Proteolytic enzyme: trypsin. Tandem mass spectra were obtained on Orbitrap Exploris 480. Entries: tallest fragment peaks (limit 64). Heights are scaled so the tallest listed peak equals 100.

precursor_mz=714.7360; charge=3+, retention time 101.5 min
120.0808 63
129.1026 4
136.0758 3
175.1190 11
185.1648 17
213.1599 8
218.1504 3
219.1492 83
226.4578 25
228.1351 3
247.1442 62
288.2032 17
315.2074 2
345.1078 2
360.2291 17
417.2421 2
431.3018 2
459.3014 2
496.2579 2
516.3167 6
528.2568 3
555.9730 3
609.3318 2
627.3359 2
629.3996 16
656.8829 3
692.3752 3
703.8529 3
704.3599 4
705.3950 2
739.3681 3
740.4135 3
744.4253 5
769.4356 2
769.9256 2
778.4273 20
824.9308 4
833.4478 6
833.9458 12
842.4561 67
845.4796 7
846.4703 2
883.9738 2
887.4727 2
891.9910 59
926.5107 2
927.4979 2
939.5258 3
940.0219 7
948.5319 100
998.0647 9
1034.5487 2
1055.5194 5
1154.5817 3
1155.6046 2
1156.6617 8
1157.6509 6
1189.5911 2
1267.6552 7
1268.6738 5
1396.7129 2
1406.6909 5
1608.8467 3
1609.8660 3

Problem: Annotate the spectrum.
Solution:
| m/z | ion |
|---|---|
| 175.1190 | y1 |
| 288.2032 | y2 |
| 417.2421 | y3 |
| 516.3167 | y4 |
| 629.3996 | y5 |
| 315.2074 | y5^2 |
| 744.4253 | y6 |
| 845.4796 | y7 |
| 1156.6617 | y10 |
| 656.8829 | y11^2 |
| 778.4273 | y13^2 |
| 842.4561 | y14^2 |
| 891.9910 | y15^2 |
| 948.5319 | y16^2 |
| 998.0647 | y17^2 |
| 247.1442 | b2 |
| 360.2291 | b3 |
| 459.3014 | b4 |
| 705.3950 | y12-17^2 |
| 833.4478 | y14-18^2 |
| 833.9458 | y14-17^2 |
| 939.5258 | y16-18^2 |
| 940.0219 | y16-17^2 |
| 1609.8660 | b14-17 |
| 219.1492 | a2 |
| 431.3018 | a4 |
| 185.1648 | internal VL-28 |
| 213.1599 | internal VL |
| 228.1351 | internal VQ |
| 528.2568 | internal QENR |
| 120.0808 | imm. F |

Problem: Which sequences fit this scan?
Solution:
* FVLVQENRPTLTDIVELR	confident

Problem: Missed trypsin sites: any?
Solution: None were missed.

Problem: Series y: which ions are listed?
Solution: y1, y2, y3, y4, y5, y6, y7, y10, y11, y13, y14, y15, y16 and y17.

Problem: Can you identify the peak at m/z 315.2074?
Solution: The peak at m/z 315.2074 is assigned to y5^2, which represents the last 5 residues (IVELR), charge 2+.

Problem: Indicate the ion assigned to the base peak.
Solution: The annotation at m/z 948.5319 is y16^2, which stands for the last 16 residues (LVQENRPTLTDIVELR), charge 2+.